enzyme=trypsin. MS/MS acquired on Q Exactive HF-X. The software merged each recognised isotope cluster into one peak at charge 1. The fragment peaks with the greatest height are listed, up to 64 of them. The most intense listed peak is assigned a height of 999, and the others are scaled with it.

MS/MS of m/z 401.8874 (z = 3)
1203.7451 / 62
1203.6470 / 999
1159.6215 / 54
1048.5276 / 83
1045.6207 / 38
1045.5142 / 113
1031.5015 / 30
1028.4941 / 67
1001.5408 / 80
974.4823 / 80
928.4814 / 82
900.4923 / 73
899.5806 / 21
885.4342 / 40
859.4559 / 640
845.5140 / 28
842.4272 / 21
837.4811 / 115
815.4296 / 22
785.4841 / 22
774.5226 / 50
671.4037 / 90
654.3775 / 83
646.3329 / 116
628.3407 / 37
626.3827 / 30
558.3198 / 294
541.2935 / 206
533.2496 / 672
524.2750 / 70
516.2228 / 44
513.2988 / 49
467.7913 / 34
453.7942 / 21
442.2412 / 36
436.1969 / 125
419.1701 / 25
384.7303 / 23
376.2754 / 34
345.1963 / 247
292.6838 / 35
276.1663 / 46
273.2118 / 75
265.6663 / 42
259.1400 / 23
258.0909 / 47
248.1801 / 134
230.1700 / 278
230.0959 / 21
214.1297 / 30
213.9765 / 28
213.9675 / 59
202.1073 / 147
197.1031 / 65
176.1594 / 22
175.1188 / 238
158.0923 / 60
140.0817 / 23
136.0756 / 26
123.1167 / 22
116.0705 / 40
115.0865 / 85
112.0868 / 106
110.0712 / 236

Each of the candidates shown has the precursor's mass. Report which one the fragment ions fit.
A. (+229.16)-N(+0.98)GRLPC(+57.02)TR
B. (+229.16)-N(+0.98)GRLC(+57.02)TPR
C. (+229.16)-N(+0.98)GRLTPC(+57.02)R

(+229.16)-N(+0.98)GRLPC(+57.02)TR, candidate A. Count the b and y ions that match: 11 for A, 7 for B and 7 for C.

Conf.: firm, 99%
Assignments: 175.1188 is y1+ +R; 276.1663 is y2+ +T; 436.1969 is y3+ +C(+57.02); 533.2496 is y4+ +P; 646.3329 is y5+ +L; 859.4559 is y7+ +GR; 345.1963 is b1+ +(+229.16)-N(+0.98); 558.3198 is b3+ +GR; 671.4037 is b4+ +L; 384.7303 is b5++ +P; 928.4814 is b6+ +C(+57.02); 158.0923 is y1-NH3+; 259.1400 is y2-NH3+; 419.1701 is y3-NH3+; 516.2228 is y4-NH3+; 842.4272 is y7-NH3+; 541.2935 is b3-NH3+; 654.3775 is b4-NH3+; 900.4923 is a6+; 1203.6470 is p+; 214.1297 is internal GR; 230.0959 is internal PC(+57.02)-CO; 258.0909 is internal PC(+57.02); 112.0868 is imm R-NH3; 230.1700 is cleaved tag